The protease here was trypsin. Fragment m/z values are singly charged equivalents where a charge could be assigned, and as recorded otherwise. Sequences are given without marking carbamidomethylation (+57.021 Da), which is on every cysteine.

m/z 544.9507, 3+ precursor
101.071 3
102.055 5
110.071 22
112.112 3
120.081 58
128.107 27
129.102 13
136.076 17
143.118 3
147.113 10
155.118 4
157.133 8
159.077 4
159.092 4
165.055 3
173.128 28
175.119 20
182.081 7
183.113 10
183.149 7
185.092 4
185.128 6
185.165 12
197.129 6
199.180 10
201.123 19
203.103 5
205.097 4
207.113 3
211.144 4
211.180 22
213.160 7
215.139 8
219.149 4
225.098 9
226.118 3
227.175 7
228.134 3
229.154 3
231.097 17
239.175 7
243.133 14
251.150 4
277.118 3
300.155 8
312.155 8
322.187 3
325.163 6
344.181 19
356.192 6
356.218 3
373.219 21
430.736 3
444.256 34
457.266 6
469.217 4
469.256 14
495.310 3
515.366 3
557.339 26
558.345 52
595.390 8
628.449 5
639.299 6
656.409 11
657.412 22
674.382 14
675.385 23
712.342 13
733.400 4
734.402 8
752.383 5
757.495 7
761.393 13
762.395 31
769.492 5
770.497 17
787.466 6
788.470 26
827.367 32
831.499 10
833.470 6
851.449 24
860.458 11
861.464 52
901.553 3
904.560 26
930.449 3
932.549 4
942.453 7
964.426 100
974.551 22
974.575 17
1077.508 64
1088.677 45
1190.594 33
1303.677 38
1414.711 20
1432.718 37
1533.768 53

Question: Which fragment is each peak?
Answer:
964.426	y7
1077.508	y8
120.081	immonium F
1533.768	y12
1303.677	y10
1432.718	y11
1190.594	y9
827.367	y6
173.128	a2
788.470	b7-H2O
110.071	immonium H
175.119	y1
1414.711	y11-H2O
201.123	b2
344.181	TEL internal
231.097	TE internal
243.133	EL internal
469.256	y3
712.342	y5
199.180	LI-CO internal
183.113	b2-H2O
215.139	EL-CO internal
312.155	b3-H2O
227.175	LI internal
457.266	TELI internal
102.055	immonium E
203.103	TE-CO internal
251.150	LH internal
356.218	ELI internal
322.187	y2
101.071	immonium Q

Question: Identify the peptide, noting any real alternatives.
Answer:
* VTELILHDQDFFR 0.99

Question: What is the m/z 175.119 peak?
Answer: The ion at m/z 175.119 is y1, corresponding to the last residue (R), charge 1+.

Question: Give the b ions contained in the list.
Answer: b2.